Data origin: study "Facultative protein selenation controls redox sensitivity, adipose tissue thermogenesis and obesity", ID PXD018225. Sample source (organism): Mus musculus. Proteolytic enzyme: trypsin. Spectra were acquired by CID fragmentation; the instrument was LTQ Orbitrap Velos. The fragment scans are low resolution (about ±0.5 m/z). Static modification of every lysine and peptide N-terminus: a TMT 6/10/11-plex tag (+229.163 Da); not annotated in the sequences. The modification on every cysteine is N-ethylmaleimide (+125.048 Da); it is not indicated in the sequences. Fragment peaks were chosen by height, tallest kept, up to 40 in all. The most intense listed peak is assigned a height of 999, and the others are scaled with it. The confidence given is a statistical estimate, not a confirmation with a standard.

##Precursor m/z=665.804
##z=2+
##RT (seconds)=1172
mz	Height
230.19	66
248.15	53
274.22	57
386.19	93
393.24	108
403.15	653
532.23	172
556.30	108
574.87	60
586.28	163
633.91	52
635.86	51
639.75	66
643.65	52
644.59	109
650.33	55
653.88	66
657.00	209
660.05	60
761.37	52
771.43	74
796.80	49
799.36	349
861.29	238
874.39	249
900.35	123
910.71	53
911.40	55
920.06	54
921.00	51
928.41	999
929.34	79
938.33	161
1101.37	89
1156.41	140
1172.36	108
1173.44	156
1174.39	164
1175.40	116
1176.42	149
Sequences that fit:
1. YYNEECR 0.98
Modified residues: only the fixed ones
Theoretical neutral mass: 1329.5862 Da
Explained intensity: 56%
Bond coverage: 5 of 6
Protein match: Poly(ADP-ribose) glycohydrolase (Parg, O88622)
Protein's organism: Mus musculus
Order not shown by the fragments: N3-E4
Ions assigned: 403.15 -> y2 | 532.23 -> y3 | 938.33 -> y6 | 393.24 -> b1 | 556.30 -> b2 | 799.36 -> b4 | 928.41 -> b5 | 1156.41 -> b6 | 386.19 -> y2-NH3 | 911.40 -> b5-NH3 | 771.43 -> a4 | 657.00 -> precursor-H2O²⁺ | 929.34 -> b5 13C